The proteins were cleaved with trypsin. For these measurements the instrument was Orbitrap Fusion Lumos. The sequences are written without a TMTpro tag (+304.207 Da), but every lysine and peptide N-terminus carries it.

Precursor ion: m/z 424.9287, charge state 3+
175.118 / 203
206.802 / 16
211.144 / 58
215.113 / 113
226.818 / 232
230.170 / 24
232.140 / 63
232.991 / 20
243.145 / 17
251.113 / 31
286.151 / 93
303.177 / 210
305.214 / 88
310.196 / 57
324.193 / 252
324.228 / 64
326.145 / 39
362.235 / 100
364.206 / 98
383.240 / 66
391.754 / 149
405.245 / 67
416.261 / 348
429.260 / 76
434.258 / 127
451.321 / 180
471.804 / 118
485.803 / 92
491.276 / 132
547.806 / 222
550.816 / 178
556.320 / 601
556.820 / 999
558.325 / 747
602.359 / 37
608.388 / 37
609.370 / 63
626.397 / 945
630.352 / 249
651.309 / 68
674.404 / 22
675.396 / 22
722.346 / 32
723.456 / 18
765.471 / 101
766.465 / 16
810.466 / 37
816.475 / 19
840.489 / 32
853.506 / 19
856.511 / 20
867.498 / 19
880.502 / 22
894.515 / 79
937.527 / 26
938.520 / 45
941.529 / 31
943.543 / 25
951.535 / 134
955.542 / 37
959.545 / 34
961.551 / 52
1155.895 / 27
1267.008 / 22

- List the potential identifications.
  1. GERPLLAGR	0.99

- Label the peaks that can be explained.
  175.118 → y1
211.144 → internal PL
215.113 → y2-17
232.140 → y2
286.151 → y3-17
303.177 → y3
305.214 → tag ion
324.193 → b3^2
324.228 → internal PLL
362.235 → b1
364.206 → b4-17^2
383.240 → y7-17^2
391.754 → y7^2
416.261 → y4
429.260 → b5^2
485.803 → b6^2
491.276 → b2
609.370 → y6-17
626.397 → y6
630.352 → b3-17
765.471 → y7-17
840.489 → b5-17
894.515 → y8-17

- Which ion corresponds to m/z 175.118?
  m/z 175.118, ion y1, the last residue (R), charge 1+.

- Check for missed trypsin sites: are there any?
  Missed sites: 0.

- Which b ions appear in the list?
  b1, b2, b3, b5 and b6.

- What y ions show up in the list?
  y1, y2, y3, y4, y6 and y7.